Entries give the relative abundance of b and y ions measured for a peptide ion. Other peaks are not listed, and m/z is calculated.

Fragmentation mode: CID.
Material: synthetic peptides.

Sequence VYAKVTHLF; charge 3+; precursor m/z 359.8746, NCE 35
166.086 Th, 5 [y(1)]
208.618 Th, 1 [y(3)(2+)]
231.639 Th, 1 [b(4)(2+)]
259.142 Th, 1 [y(4)(2+)]
263.139 Th, 10 [b(2)]
279.170 Th, 4 [y(2)]
281.173 Th, 1 [b(5)(2+)]
308.676 Th, 3 [y(5)(2+)]
334.176 Th, 1 [b(3)]
372.724 Th, 2 [y(6)(2+)]
400.227 Th, 4 [b(7)(2+)]
408.242 Th, 100 [y(7)(2+)]
416.229 Th, 2 [y(3)]
456.769 Th, 4 [b(8)(2+)]
462.271 Th, 1 [b(4)]
517.277 Th, 2 [y(4)]
561.340 Th, 1 [b(5)]
616.345 Th, 3 [y(5)]
662.387 Th, 1 [b(6)]
744.440 Th, 1 [y(6)]
799.446 Th, 1 [b(7)]
815.477 Th, 1 [y(7)]

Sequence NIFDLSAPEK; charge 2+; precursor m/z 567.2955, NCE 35
228.134 Th, 17 [b(2)]
276.155 Th, 1 [y(2)]
322.684 Th, 1 [y(6)(2+)]
373.208 Th, 11 [y(3)]
375.203 Th, 7 [b(3)]
444.245 Th, 14 [y(4)]
453.732 Th, 1 [y(8)(2+)]
490.230 Th, 3 [b(4)]
510.274 Th, 2 [y(9)(2+)]
531.277 Th, 10 [y(5)]
603.314 Th, 5 [b(5)]
644.361 Th, 5 [y(6)]
690.346 Th, 8 [b(6)]
759.388 Th, 17 [y(7)]
761.383 Th, 4 [b(7)]
858.436 Th, 1 [b(8)]
906.457 Th, 100 [y(8)]
987.478 Th, 1 [b(9)]
1019.541 Th, 1 [y(9)]

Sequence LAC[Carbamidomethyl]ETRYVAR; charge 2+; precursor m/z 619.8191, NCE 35
175.119 Th, 7 [y(1)]
185.128 Th, 3 [b(2)]
246.156 Th, 13 [y(2)]
332.698 Th, 3 [y(5)(2+)]
345.159 Th, 21 [b(3)]
345.224 Th, 21 [y(3)]
366.179 Th, 3 [b(6)(2+)]
383.222 Th, 100 [y(6)(2+)]
447.711 Th, 11 [b(7)(2+)]
447.743 Th, 11 [y(7)(2+)]
474.202 Th, 7 [b(4)]
497.245 Th, 4 [b(8)(2+)]
508.288 Th, 47 [y(4)]
527.759 Th, 26 [y(8)(2+)]
532.763 Th, 3 [b(9)(2+)]
563.277 Th, 29 [y(9)(2+)]
664.389 Th, 3 [y(5)]
731.350 Th, 24 [b(6)]
765.437 Th, 11 [y(6)]
894.414 Th, 15 [b(7)]
894.479 Th, 15 [y(7)]
993.482 Th, 32 [b(8)]
1054.510 Th, 1 [y(8)]
1064.519 Th, 90 [b(9)]
1125.547 Th, 1 [y(9)]